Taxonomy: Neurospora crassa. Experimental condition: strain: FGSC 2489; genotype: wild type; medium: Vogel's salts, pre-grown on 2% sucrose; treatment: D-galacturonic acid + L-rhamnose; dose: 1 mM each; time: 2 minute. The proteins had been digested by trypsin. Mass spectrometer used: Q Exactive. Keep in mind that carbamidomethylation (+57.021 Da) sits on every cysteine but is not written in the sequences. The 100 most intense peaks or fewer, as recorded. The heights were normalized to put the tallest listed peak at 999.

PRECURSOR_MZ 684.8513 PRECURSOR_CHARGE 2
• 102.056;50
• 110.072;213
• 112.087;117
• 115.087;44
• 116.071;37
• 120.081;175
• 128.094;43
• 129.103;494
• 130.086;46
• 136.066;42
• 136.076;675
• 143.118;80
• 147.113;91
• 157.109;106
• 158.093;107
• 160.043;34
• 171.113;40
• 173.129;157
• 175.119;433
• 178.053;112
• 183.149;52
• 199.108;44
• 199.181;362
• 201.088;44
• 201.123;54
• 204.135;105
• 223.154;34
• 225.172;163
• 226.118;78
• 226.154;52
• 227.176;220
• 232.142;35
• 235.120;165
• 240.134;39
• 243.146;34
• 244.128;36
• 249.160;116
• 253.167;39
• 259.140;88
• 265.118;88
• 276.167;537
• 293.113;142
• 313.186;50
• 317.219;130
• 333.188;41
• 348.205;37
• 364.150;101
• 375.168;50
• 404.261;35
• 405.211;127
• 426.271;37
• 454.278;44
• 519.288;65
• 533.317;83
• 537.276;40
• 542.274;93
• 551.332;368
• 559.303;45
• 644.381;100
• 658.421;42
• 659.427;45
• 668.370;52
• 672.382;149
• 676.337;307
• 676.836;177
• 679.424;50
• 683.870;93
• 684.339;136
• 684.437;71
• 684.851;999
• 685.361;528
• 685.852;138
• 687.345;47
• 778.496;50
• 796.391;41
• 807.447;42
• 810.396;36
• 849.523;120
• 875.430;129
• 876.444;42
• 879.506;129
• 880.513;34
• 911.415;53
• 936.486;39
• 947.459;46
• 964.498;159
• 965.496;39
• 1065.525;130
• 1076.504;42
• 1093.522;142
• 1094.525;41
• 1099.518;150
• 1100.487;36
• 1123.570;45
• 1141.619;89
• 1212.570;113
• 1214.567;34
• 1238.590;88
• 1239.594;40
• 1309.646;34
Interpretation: RISAMIYEETR (confidence 0.99)
Calculated monoisotopic mass: 1367.6867 Da; Mass error: +1.0 ppm; Share of listed intensity explained: 41%; Backbone bonds with an ion: 7 of 10; Source protein: Histone H4 (hH4-1, P04914); Position in protein: 46-56; Observed mass: 1367.688 Da; Order taken from the database: S3-M5, Y7-E8
Matched peaks: 102.06 E immonium; 112.09 R-NH3 immonium; 136.08 Y immonium; 157.11 y_1-H2O; 158.09 y_1-NH3; 175.12 y_1; 253.17 b_2-NH3; 259.14 y_2-NH3; 276.17 y_2; 405.21 y_3; 542.27 b_5-NH3; 559.30 b_5; 672.38 b_6; 676.34 p-NH3++; 676.84 p-NH3++ M+1; 684.85 p++; 810.40 y_6; 947.46 b_8-NH3; 964.50 b_8; 965.50 b_8 M+1; 1076.50 b_9-NH3; 1093.52 b_9; 1094.53 b_9 M+1; 1099.52 y_9; 1212.57 y_10